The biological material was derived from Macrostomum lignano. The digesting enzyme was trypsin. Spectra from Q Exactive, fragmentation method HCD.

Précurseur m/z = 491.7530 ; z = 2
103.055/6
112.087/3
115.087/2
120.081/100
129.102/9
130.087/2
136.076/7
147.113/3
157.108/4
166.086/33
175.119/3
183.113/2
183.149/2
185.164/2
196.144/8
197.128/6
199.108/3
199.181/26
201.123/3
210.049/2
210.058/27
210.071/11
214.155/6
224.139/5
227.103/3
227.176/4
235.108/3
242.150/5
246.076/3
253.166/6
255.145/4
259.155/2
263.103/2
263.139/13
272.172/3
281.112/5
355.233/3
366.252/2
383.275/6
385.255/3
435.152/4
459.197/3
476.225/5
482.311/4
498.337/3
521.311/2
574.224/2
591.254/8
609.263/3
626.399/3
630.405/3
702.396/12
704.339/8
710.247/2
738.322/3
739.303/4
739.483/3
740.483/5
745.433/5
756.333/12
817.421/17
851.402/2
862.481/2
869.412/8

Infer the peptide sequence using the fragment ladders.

Given a precursor m/z of 491.7530 and a charge of 2+, the neutral mass equals 981.491 Da.

From a start of water plus a proton (19.018), the y ions read from the C-terminal end:
y1 166.086: +147.068 = F
y2 281.112: +115.026 = D
y 756.333: +475.221 = a gap, not read here
y 869.412: +113.079 = L/I
Gap between the last y ion and the whole peptide (MH+): 113.09 = L/I

With a proton (1.007) as the starting point, the b ladder from the N-terminus reads:
b2 227.176: +226.169 = possibly L/I + L/I
b3 383.275: +156.099 = R
b 702.396: +319.121 = a gap, not read here
b 817.421: +115.025 = D
Step from the last b ion to MH+ less water: 147.07 = F

Combined: LLR{319.121}DF. These steps give only the mass of each gap. Any L could be I.

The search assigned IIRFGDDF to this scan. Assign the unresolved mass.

319.121: FGD, 319.117 by calculation
Whole peptide: calculated 981.492 Da, measured 981.491.

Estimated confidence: 0.95
Explained peaks: 120.081: Imm-F; 166.086: y1; 199.181: a2; 817.421: b7; 702.396: b6; 756.333: y6; 869.412: y7; 383.275: b3; 476.225: internal-RFGD; 281.112: y2; 739.303: y6-NH3; 435.152: y4-H2O; 227.176: b2; 112.087: Imm-R-NH3; 738.322: y6-H2O; 263.103: y2-H2O; 366.252: b3-NH3; 851.402: y7-H2O